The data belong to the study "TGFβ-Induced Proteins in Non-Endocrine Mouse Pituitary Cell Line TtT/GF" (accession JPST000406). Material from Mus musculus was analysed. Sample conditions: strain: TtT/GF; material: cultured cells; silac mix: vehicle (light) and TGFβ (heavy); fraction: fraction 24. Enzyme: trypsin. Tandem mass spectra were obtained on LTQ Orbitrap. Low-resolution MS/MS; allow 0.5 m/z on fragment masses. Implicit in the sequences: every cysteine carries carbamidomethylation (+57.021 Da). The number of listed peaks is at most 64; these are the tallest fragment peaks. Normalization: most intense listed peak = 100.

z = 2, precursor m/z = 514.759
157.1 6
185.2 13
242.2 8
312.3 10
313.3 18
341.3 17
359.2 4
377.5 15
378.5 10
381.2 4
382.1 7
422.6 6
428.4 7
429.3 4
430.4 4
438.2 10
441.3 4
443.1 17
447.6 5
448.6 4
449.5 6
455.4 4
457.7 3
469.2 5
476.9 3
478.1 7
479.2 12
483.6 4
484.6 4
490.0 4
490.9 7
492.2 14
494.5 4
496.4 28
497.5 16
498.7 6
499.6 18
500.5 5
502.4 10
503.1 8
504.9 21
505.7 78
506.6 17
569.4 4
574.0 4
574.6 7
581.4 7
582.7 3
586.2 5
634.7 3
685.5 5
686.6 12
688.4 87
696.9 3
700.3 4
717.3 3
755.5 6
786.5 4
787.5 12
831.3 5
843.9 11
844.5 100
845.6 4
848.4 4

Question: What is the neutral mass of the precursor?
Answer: Evaluating 2 × (m/z − 1.00728) gives 1027.503 Da.

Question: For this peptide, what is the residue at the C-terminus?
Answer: Arginine [R].

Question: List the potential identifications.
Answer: ALGVNMMMR(+6) - confident

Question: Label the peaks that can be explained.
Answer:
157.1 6 unknown
185.2 13 b2
242.2 8 b3
312.3 10 y2
313.3 18 a4
341.3 17 b4
359.2 4 unknown
377.5 15 unknown
378.5 10 unknown
381.2 4 unknown
382.1 7 unknown
422.6 6 unknown
428.4 7 unknown
429.3 4 unknown
430.4 4 unknown
438.2 10 unknown
441.3 4 unknown
443.1 17 unknown
447.6 5 unknown
448.6 4 unknown
449.5 6 unknown
455.4 4 b5
457.7 3 unknown
469.2 5 unknown
476.9 3 unknown
478.1 7 unknown
479.2 12 unknown
483.6 4 unknown
484.6 4 unknown
490.0 4 unknown
490.9 7 unknown
492.2 14 unknown
494.5 4 unknown
496.4 28 unknown
497.5 16 unknown
498.7 6 unknown
499.6 18 unknown
500.5 5 unknown
502.4 10 unknown
503.1 8 unknown
504.9 21 unknown
505.7 78 prec-H2O++
506.6 17 unknown
569.4 4 b6-NH3
574.0 4 unknown
574.6 7 unknown
581.4 7 unknown
582.7 3 unknown
586.2 5 unknown
634.7 3 unknown
685.5 5 unknown
686.6 12 unknown
688.4 87 y5
696.9 3 unknown
700.3 4 unknown
717.3 3 unknown
755.5 6 unknown
786.5 4 unknown
787.5 12 y6
831.3 5 unknown
843.9 11 unknown
844.5 100 y7
845.6 4 y7 M+1
848.4 4 b8

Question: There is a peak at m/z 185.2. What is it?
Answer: m/z 185.2 is b2: the first 2 residues (AL), charge 1+.